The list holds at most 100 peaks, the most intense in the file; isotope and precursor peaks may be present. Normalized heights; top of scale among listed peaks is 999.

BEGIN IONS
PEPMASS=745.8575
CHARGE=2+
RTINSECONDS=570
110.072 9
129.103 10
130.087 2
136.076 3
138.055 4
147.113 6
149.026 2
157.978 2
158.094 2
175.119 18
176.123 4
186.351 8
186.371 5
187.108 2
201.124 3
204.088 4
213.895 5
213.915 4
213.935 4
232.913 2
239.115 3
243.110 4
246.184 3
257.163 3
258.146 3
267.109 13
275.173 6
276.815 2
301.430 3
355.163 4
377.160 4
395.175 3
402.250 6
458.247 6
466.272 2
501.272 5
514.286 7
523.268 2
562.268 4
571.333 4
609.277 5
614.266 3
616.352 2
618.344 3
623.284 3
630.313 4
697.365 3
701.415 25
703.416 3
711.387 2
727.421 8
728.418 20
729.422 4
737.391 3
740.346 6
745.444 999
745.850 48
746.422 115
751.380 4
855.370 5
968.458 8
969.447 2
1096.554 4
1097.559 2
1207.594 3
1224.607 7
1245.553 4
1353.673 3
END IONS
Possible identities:
* HEQKIDC[Carbamidomethyl]GGGYVK - secure
Modified residues: carbamidomethylation on C7 | Chemical formula: C63H99N19O21S | Theoretical neutral mass: 1489.6984 Da | Precursor error: +1.4 ppm | Cleavages seen: 9 of 12 | Residues the ladder does not order: C7-G9, G10-Y11
Assignments: 110.072 = Imm-H | 129.103 = y1-H2O | 130.087 = y1-NH3 | 136.076 = Imm-Y | 147.113 = y1 | 239.115 = a2 | 246.184 = y2 | 267.109 = b2 | 377.160 = b3-H2O | 395.175 = b3 | 466.272 = y4 | 523.268 = b4 | 614.266 = b11-H2O++ | 618.344 = b5-H2O | 623.284 = b11++ | 740.346 = y7 | 751.380 = b6 | 855.370 = y8 | 968.458 = y9 | 1096.554 = y10 | 1097.559 = y10 13C | 1207.594 = y11-NH3 | 1224.607 = y11 | 1245.553 = b11 | 1353.673 = y12

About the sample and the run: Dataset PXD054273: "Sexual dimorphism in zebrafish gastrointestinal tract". This one is from Danio rerio. Conditions of this sample: material: gastrointestinal tract. For digestion, trypsin was used. Fragmentation was carried out by HCD, with Q Exactive HF as the instrument.